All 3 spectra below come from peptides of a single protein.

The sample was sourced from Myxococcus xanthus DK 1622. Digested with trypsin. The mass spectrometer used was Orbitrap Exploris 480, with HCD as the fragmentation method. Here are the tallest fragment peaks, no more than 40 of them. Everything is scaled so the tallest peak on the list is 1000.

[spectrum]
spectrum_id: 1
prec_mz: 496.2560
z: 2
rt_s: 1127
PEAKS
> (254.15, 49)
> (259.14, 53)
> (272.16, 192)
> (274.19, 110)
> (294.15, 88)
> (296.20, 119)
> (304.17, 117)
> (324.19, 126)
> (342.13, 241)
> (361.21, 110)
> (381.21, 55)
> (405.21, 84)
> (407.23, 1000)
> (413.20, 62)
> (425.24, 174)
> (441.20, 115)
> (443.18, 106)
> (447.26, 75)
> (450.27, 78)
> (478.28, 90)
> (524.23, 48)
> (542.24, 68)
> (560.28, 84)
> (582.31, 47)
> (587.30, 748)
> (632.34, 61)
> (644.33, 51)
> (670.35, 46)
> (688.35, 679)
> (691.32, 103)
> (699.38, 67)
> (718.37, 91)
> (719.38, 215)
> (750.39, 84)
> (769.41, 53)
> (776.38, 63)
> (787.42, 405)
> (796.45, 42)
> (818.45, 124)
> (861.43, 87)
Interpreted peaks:
y3: 361.21
y5: 587.30
y6: 688.35
y7: 787.42
b3: 304.17
b4: 405.21
y6-H2O: 670.35
y7-H2O: 769.41
PED internal: 342.13
PEDV internal: 441.20
TPED internal: 443.18
Peptide: GFVTPEDVK
Match confidence: 0.95

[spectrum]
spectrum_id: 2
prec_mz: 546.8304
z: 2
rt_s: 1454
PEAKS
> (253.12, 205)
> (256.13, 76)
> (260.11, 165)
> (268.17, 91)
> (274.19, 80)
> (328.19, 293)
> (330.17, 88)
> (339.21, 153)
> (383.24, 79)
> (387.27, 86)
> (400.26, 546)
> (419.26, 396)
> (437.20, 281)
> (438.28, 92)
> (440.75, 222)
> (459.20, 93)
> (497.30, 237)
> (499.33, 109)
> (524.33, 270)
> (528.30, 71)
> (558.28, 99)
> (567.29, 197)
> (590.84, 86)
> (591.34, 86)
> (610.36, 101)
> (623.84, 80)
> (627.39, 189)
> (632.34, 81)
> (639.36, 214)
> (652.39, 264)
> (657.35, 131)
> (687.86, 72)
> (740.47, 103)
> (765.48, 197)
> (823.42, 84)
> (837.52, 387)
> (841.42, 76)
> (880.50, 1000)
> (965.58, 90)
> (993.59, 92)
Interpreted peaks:
y2: 274.19
y3: 387.27
y4: 524.33
y5: 652.39
y6: 765.48
y6++: 383.24
y7: 880.50
y7++: 440.75
y8: 993.59
y8++: 497.30
b3: 328.19
Peptide: VIDLQHLVR
Match confidence: 0.99
Probably co-isolated: GMAVTNTGAPIQVPVGK [z=3] - b3 260.11, y4 400.26, y6 627.39, y7 740.47, y8 837.52, y10 965.58

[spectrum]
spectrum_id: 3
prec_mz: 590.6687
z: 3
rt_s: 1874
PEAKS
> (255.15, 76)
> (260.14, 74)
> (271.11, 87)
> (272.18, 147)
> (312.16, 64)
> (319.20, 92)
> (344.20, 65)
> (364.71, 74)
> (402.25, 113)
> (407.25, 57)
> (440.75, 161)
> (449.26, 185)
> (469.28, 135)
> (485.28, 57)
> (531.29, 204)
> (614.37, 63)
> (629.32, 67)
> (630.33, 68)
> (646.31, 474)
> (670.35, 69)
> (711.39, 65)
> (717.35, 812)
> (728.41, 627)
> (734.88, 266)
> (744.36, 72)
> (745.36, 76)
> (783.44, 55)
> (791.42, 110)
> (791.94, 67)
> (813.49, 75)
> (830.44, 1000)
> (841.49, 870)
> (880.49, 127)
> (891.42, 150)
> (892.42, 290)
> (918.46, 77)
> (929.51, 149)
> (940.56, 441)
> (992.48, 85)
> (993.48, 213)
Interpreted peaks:
y3: 402.25
y4: 531.29
y5: 646.31
y6: 717.35
y7: 830.44
y8: 929.51
b6: 614.37
b7: 728.41
b7++: 364.71
b8: 841.49
b9: 940.56
b7-NH3: 711.39
Peptide: KGPIFANIVLADEINR
Match confidence: 0.99
Probably co-isolated: WTFDYFATK [z=2] - y3 319.20, y6 744.36, y7 891.42, y8 992.48

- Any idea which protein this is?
  ATPase, AAA family (MXAN_5666, Q1D0L9).

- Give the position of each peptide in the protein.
  KGPIFANIVLADEINR (106-121), VIDLQHLVR (209-217), GFVTPEDVK (283-291).

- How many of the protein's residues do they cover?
  Covered: 34 of 329 residues = 10%.